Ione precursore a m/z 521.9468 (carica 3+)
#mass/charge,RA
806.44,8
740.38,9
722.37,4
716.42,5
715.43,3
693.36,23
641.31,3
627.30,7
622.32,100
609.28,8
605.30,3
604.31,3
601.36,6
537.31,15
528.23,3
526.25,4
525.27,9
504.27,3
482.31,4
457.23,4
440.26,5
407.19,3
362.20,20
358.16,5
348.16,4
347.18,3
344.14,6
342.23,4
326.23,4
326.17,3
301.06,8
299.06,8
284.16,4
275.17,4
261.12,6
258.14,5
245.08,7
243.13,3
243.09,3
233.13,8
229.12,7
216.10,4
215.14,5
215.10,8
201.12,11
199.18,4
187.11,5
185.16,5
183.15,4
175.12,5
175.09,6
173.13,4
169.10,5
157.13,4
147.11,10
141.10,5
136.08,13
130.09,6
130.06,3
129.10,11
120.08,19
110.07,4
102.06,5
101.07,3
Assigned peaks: [(147.11, "y1 +K"), (275.17, "y2 +Q"), (362.20, "y3 +S"), (525.27, "y4 +Y"), (622.32, "y5 +P"), (693.36, "y6 +A"), (347.18, "y6^2+"), (806.44, "y7 +L"), (215.10, "b2 +VD"), (344.14, "b3 +E"), (457.23, "b4 +L"), (129.10, "y1-H2O"), (130.09, "y1-NH3"), (258.14, "y2-NH3"), (604.31, "y5-H2O"), (605.30, "y5-NH3"), (627.30, "b6-H2O"), (740.38, "b7-H2O"), (187.11, "a2"), (141.10, "AP-CO internal"), (169.10, "AP internal"), (173.13, "SL-CO internal"), (201.12, "SL internal"), (215.14, "LT internal"), (216.10, "SQ internal"), (233.13, "PY-CO internal"), (243.13, "EL internal"), (245.08, "DE internal"), (261.12, "PY internal"), (348.16, "PYS internal"), (358.16, "DEL internal"), (101.07, "imm Q"), (102.06, "imm E"), (136.08, "imm Y")]
Suggested sequence: VDELTSLLAPYSQK
Confidence: 99%
Monoisotopic mass: 1562.8192 Da
Precursor mass error: -0.4 ppm
Intensity explained: 67%
Protein's organism: Danio rerio
Observed mass: 1562.819 Da
Order not shown by the fragments: V1-D2, T5-L7

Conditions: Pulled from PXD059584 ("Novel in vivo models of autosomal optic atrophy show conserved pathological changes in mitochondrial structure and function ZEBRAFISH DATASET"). The sample is from Danio rerio. Recorded for this sample: material: larval heads. Enzyme: trypsin. Acquisition instrument: Q Exactive. Processing: isotope clusters collapsed and converted to charge 1; other peaks left as measured.